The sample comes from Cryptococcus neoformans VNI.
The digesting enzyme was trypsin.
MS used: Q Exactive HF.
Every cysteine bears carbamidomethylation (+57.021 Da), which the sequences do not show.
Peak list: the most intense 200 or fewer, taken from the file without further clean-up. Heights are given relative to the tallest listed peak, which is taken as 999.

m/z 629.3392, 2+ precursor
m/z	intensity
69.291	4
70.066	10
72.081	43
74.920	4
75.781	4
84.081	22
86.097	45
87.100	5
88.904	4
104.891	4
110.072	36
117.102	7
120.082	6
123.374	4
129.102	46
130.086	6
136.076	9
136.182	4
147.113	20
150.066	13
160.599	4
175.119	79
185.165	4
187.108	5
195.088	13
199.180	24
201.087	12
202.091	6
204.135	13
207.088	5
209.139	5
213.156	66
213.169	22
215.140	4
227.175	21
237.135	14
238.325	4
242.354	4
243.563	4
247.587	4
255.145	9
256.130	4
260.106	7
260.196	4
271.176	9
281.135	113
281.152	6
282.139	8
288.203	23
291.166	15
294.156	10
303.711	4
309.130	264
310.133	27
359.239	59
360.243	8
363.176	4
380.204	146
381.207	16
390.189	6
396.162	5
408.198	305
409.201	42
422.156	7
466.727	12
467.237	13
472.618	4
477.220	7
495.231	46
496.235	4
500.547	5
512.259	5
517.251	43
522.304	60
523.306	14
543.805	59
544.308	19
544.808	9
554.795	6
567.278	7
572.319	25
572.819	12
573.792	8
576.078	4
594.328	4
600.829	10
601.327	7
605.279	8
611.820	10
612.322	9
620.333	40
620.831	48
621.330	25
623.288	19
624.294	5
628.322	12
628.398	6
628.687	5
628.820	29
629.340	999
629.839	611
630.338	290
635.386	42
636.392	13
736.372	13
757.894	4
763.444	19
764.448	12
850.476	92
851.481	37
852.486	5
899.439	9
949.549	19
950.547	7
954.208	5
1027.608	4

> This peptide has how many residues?
Number of residues: 12.

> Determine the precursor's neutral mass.
Take the m/z, subtract 1.00728, multiply what remains by 2, and you get 1256.664 Da.

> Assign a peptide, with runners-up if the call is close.
  GGGHVSQLYALR: 99%

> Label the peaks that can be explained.
629.340 -> precursor++, 629.839 -> precursor++ iso1, 408.198 -> b5+, 630.338 -> precursor++ iso2, 309.130 -> b4+, 380.204 -> a5+, 281.135 -> a4+, 850.476 -> y7+, 175.119 -> y1+, 522.304 -> y4+, 359.239 -> y3+, 543.805 -> y9++, 620.831 -> precursor-H2O++ iso1, 495.231 -> b6+, 86.097 -> Imm-L/I, 72.081 -> Imm-V, 409.201 -> b5+ iso1, 635.386 -> y5+, 620.333 -> precursor-H2O++, 851.481 -> y7+ iso1, 110.072 -> Imm-H, 310.133 -> b4+ iso1, 621.330 -> precursor-H2O++ iso2, 572.319 -> y10++, 288.203 -> y2+, 544.308 -> y9++ iso1, 763.444 -> y6+, 623.288 -> b7+, 949.549 -> y8+, 381.207 -> a5+ iso1, 237.135 -> int(HV), 523.306 -> y4+ iso1, 467.237 -> a6+, 736.372 -> b8+, 195.088 -> int(GH), 636.392 -> y5+ iso1, 572.819 -> y10++ iso1, 764.448 -> y6+ iso1, 294.156 -> int(GHV), 600.829 -> y11++, 544.808 -> y9++ iso2, 136.076 -> Imm-Y, 899.439 -> b9+, 271.176 -> y2-NH3+, 605.279 -> b7-H2O+, 282.139 -> a4+ iso1, 360.243 -> y3+ iso1, 601.327 -> y11++ iso1, 950.547 -> y8+ iso1, 477.220 -> b6-H2O+, 390.189 -> b5-H2O+, 624.294 -> b7+ iso1, 852.486 -> y7+ iso2, 209.139 -> int(HV-CO), 187.108 -> int(VS), 87.100 -> Imm-L/I iso1, 496.235 -> b6+ iso1

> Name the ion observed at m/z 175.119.
The peak at m/z 175.119 is y1+: the last residue (R), charge 1+.